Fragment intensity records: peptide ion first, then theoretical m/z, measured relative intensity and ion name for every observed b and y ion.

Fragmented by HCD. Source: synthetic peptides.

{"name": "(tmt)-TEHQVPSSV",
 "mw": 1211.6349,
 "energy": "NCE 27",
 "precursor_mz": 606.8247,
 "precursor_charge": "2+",
 "moz": [205.118, 292.150, 363.193, 389.203, 412.727, 460.260, 461.253, 488.271, 504.769, 548.285, 597.319, 725.378, 824.446],
 "height": [2, 2, 16, 100, 28, 2, 4, 6, 8, 8, 9, 16, 97],
 "assignment": ["y2", "y3", "b4 2+", "y4", "b5 2+", "b2", "b6 2+", "y5", "b7 2+", "b8 2+", "b3", "b4", "b5"]}

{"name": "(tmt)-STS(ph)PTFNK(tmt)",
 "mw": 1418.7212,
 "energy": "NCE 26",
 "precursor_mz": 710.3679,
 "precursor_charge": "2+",
 "moz": [317.202, 376.276, 418.250, 490.319, 585.248, 637.387, 835.488, 930.417, 1103.534],
 "height": [7, 8, 6, 8, 13, 7, 100, 3, 3],
 "assignment": ["b1", "y1", "b2", "y2", "b3", "y3", "y5", "b6", "y7"]}

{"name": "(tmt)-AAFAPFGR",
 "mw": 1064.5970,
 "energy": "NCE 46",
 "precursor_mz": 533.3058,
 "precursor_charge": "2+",
 "moz": [175.119, 232.140, 238.634, 274.153, 301.207, 372.244, 379.209, 476.262, 547.299, 590.350, 687.403, 694.367, 765.404],
 "height": [66, 15, 1, 1, 56, 100, 6, 35, 16, 99, 1, 9, 13],
 "assignment": ["y1", "y2", "y4 2+", "y5 2+", "b1", "b2", "y3", "y4", "y5", "b4", "b5", "y6", "y7"]}

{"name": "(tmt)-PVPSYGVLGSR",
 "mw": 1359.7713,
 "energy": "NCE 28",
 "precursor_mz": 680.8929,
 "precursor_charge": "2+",
 "moz": [175.119, 262.151, 319.172, 327.223, 426.291, 432.257, 468.251, 523.344, 588.346, 610.376, 751.410, 773.440, 830.461, 838.442, 929.529, 935.495, 1034.563, 1042.613, 1099.635, 1186.667],
 "height": [19, 2, 4, 4, 100, 2, 2, 2, 4, 5, 2, 3, 8, 3, 14, 74, 6, 9, 4, 6],
 "assignment": ["y1", "y2", "y3", "b1", "b2", "y4", "y9 2+", "b3", "y6", "b4", "y7", "b5", "b6", "y8", "b7", "y9", "y10", "b8", "b9", "b10"]}

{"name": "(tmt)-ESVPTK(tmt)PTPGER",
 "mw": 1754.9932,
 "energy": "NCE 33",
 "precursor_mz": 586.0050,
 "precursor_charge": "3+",
 "moz": [175.119, 359.213, 446.245, 458.236, 507.301, 545.313, 550.839, 559.283, 599.366, 606.351, 649.890, 655.885, 656.336, 699.401, 726.927, 743.414, 791.448, 1211.695],
 "height": [49, 14, 13, 12, 5, 24, 100, 2, 3, 60, 44, 10, 29, 23, 3, 1, 58, 2],
 "assignment": ["y1", "b1", "b2", "y4", "y7 2+", "b3", "b6 2+", "y5", "b7 2+", "y9 2+", "b8 2+", "y10 2+", "y6", "y11 2+", "b10 2+", "b5", "b11 2+", "y9"]}

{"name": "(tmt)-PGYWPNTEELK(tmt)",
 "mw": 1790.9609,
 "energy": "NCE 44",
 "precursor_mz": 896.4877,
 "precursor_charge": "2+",
 "moz": [327.223, 376.276, 384.244, 489.360, 547.308, 618.402, 733.387, 747.445, 830.440, 848.493, 944.483, 962.536, 1059.588, 1245.668, 1303.616],
 "height": [3, 60, 91, 34, 100, 15, 23, 6, 2, 7, 4, 3, 18, 3, 2],
 "assignment": ["b1", "y1", "b2", "y2", "b3", "y3", "b4", "y4", "b5", "y5", "b6", "y6", "y7", "y8", "b9"]}

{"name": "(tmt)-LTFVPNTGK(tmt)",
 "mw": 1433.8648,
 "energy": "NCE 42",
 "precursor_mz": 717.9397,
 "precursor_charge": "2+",
 "moz": [343.254, 373.224, 376.276, 433.297, 444.302, 534.345, 591.370, 648.388, 690.439, 745.441, 844.509, 901.534, 991.577, 1092.625],
 "height": [82, 2, 24, 33, 100, 25, 82, 12, 31, 99, 9, 2, 3, 4],
 "assignment": ["b1", "y5 2+", "y1", "y2", "b2", "y3", "b3", "y4", "b4", "y5", "y6", "b6", "y7", "y8"]}

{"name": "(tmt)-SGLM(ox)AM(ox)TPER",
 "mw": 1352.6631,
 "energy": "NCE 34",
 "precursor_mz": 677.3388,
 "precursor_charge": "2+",
 "moz": [175.119, 317.202, 401.214, 487.308],
 "height": [100, 40, 60, 20],
 "assignment": ["y1", "b1", "y3", "b3"]}

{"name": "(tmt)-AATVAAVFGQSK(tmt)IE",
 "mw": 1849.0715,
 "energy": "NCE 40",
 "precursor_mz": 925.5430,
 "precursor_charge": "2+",
 "moz": [301.207, 372.244, 473.292, 572.361, 618.402, 643.398, 705.434, 714.435, 795.474, 813.503, 833.493, 852.016, 890.514, 960.572, 1017.593, 1037.583, 1136.651, 1145.652, 1207.688, 1232.684, 1278.725, 1377.794, 1478.842],
 "height": [70, 68, 100, 58, 16, 75, 24, 71, 8, 30, 5, 2, 21, 6, 4, 18, 7, 2, 7, 2, 8, 2, 1],
 "assignment": ["b1", "b2", "b3", "b4", "y3", "b5", "y4", "b6", "b12 2+", "b7", "y5", "b13 2+", "y6", "b8", "b9", "y7", "y8", "b10", "y9", "b11", "y10", "y11", "y12"]}

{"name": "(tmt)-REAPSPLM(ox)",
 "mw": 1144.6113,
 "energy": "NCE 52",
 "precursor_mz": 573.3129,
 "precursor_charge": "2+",
 "moz": [166.053, 279.137, 342.206, 376.190, 385.722, 386.271, 434.248, 490.790, 515.314, 586.351, 683.404, 770.436],
 "height": [100, 35, 80, 12, 49, 68, 28, 4, 55, 63, 18, 38],
 "assignment": ["y1", "y2", "b4 2+", "y3", "b5 2+", "b1", "b6 2+", "b7 2+", "b2", "b3", "b4", "b5"]}

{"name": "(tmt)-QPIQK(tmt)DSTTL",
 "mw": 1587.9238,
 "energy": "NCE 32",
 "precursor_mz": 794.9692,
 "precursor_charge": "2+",
 "moz": [233.150, 358.229, 455.282, 527.345, 568.366, 584.858, 616.358, 628.374, 678.898, 696.424, 729.422, 893.514, 1021.573, 1134.657, 1231.710],
 "height": [1, 100, 2, 10, 7, 68, 12, 13, 22, 5, 24, 6, 7, 1, 55],
 "assignment": ["y2", "b1", "b2", "b5 2+", "b3", "b6 2+", "y9 2+", "b7 2+", "b8 2+", "b4", "b9 2+", "y6", "y7", "y8", "y9"]}

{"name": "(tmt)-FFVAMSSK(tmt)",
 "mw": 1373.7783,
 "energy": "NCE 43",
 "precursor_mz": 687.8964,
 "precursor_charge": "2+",
 "moz": [376.276, 377.239, 463.308, 524.307, 550.340, 623.375, 681.380, 694.413, 752.417, 825.453, 851.486, 912.485, 998.554],
 "height": [28, 100, 24, 86, 35, 49, 25, 43, 29, 10, 12, 5, 10],
 "assignment": ["y1", "b1", "y2", "b2", "y3", "b3", "y4", "b4", "y5", "b5", "y6", "b6", "y7"]}

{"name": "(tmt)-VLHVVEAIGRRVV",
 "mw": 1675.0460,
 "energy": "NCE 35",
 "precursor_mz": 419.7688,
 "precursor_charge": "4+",
 "moz": [290.194, 329.239, 339.729, 373.256, 385.753, 389.263, 412.251, 442.323, 450.275, 453.784, 499.809, 549.343, 579.382, 586.378, 617.873],
 "height": [36, 46, 7, 2, 16, 3, 3, 100, 64, 5, 75, 45, 28, 1, 5],
 "assignment": ["b3 2+", "b1", "b4 2+", "y3", "y7 2+", "b5 2+", "y11 3+", "b2", "y8 2+", "b6 2+", "y9 2+", "y10 2+", "b3", "y5", "y11 2+"]}

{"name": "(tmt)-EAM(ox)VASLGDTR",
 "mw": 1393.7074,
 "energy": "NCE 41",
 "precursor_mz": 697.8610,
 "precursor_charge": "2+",
 "moz": [175.119, 276.167, 359.213, 391.194, 430.250, 448.215, 561.299, 577.285, 648.331, 676.354, 719.368, 747.391, 818.437, 834.423],
 "height": [15, 100, 19, 1, 15, 1, 4, 5, 3, 3, 5, 2, 5, 1],
 "assignment": ["y1", "y2", "b1", "y3", "b2", "y4", "y5", "b3", "y6", "b4", "y7", "b5", "y8", "b6"]}